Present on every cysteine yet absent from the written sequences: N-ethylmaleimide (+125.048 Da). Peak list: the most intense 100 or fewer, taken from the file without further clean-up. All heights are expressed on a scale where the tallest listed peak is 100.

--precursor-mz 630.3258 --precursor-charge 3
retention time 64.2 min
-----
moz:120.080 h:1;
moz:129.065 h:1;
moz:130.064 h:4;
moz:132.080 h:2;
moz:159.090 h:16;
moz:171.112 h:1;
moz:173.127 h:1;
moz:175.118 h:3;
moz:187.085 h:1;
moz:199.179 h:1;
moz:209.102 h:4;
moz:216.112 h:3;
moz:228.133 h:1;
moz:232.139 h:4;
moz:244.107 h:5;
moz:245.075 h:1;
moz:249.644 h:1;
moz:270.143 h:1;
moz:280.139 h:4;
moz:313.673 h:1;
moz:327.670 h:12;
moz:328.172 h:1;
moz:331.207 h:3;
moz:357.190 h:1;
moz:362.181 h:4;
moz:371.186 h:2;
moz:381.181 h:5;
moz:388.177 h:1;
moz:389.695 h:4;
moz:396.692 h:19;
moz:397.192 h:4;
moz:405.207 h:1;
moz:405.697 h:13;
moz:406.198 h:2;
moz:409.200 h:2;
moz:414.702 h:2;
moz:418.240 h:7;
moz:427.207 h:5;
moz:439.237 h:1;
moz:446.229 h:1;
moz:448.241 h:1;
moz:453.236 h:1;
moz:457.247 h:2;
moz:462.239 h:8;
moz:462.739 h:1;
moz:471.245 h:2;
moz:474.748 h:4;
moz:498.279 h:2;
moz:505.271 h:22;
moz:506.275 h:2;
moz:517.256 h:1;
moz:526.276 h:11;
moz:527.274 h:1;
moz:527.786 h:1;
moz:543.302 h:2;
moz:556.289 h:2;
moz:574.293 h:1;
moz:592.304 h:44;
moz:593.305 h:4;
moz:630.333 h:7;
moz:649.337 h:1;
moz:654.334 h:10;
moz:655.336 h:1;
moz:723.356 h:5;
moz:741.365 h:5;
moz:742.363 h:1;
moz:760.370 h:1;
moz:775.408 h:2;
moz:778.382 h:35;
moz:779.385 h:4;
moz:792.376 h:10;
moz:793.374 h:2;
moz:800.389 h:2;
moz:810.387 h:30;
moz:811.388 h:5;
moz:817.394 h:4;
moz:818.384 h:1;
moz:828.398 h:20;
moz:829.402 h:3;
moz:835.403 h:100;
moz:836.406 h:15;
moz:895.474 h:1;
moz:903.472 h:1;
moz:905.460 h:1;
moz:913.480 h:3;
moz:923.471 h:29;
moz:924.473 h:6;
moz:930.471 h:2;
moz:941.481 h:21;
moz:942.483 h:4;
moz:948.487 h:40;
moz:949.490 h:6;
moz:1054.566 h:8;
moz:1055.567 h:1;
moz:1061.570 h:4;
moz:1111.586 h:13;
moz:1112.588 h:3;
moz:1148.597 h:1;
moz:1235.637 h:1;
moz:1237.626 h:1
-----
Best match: AHAFVQSSIIGWSSSVGR
Posterior probability: 0.98
Explained intensity: 88%
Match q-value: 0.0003
Measured neutral mass: 1887.956 Da
Order not fixed by the main ion series: A1-H2
Explained peaks: immonium F (120.080), immonium W (159.090), int(IG) (171.112), y1+ (175.118), b2+ (209.102), int(GW-CO) (216.112), int(VQ) (228.133), y2+ (232.139), int(GW) (244.107), b3+ (280.139), b6++ (327.670), b6++ 13C (328.172), y3+ (331.207), int(IGW) (357.190), b7-H2O++ (362.181), b7++ (371.186), y7-NH3++ (381.181), y7++ (389.695), b8-H2O++ (405.697), b8-H2O++ 13C (406.198), b4-H2O+ (409.200), b8++ (414.702), y4+ (418.240), b4+ (427.207), b9-H2O++ (462.239), b9-H2O++ 13C (462.739), b9++ (471.245), y9++ (474.748), a5+ (498.279), y5+ (505.271), y5+ 13C (506.275), b5+ (526.276), b5+ 13C (527.274), b10++ (527.786), y6-H2O+ (574.293), y6+ (592.304), y6+ 13C (593.305), b12++ (649.337), b6+ (654.334), b6+ 13C (655.336), b7-H2O+ (723.356), b7+ (741.365), b7+ 13C (742.363), y7-H2O+ (760.370), y7+ (778.382), y7+ 13C (779.385), b8-H2O+ (810.387), b8-H2O+ 13C (811.388), y8-H2O+ (817.394), y8-NH3+ (818.384), b8+ (828.398), b8+ 13C (829.402), y8+ (835.403), y8+ 13C (836.406), b9-H2O+ (923.471), b9-H2O+ 13C (924.473), y9-H2O+ (930.471), b9+ (941.481), b9+ 13C (942.483), y9+ (948.487), y9+ 13C (949.490), b10+ (1054.566), b10+ 13C (1055.567), y10+ (1061.570), b11+ (1111.586), b11+ 13C (1112.588), y11+ (1148.597), y12+ (1235.637)

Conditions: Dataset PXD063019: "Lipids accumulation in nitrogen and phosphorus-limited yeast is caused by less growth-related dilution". Species listed for the study: Yarrowia lipolytica and Rhodotorula toruloides. Experimental condition: strain: IFO0880; material: cells; method: label-free data-dependent acquisition, Orbitrap Fusion Lumos. Protein digestion was performed with trypsin. Fragmentation | HCD.